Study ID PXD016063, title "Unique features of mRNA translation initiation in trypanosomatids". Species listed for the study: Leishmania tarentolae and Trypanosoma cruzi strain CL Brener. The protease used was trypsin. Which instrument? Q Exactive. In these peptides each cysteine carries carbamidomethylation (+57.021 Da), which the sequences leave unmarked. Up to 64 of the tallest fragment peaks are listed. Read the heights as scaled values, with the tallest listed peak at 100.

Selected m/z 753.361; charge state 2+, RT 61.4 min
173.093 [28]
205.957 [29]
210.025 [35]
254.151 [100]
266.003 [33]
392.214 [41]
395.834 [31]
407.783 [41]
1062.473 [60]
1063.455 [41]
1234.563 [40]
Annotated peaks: 392.214 = y4+, 1062.473 = y9+, 1234.563 = y11+, 173.093 = b2+, 254.151 = b3-H2O+
Suggested sequence: ATVATYEYNTSTGK [highly likely]
PTMs: none
Calculated monoisotopic mass: 1504.7046 Da
Cleavages seen: 4 of 13
Order not fixed by the main ion series: A1-T2, A4-T5, Y6-T10, S11-K14